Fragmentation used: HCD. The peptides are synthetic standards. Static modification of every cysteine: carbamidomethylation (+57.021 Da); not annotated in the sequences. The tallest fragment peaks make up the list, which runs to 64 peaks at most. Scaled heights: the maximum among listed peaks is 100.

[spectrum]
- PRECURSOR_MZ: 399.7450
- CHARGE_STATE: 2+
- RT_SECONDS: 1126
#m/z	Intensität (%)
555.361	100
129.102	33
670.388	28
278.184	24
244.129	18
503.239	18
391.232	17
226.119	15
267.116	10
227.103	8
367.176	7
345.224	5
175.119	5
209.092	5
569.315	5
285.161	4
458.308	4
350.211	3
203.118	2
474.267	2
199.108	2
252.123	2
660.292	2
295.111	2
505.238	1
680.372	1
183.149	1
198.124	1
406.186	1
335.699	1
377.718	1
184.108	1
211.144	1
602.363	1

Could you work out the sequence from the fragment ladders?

Precursor m/z 399.7450 at 2+ works out to 797.475 Da neutral mass.

y series (read from the C-terminus; start 19.018, water plus a proton):
y1 175.119: +156.101 = R
y3 345.224: +170.105 = a gap (could be A + V, or G + L/I, in either order)
y4 458.308: +113.084 = L/I
y5 555.361: +97.053 = P
y6 670.388: +115.027 = D
The last y ion falls 128.09 short of MH+, which corresponds to K

Result: KDPL[170.105]R, incomplete where a mass is shown. Each L may be isoleucine.

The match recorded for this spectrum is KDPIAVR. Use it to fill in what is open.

170.105: AV, 170.106 by calculation
Calculated mass 797.476 Da; observed 797.475 Da.

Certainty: confident, 99%
What each peak is:
175.119 y1
345.224 y3
458.308 y4
555.361 y5
278.184 y5++
670.388 y6
335.699 y6++
244.129 b2
226.119 b2-H2O
227.103 b2-NH3
391.232 p-NH3++
183.149 int(PI-CO)
211.144 int(PI)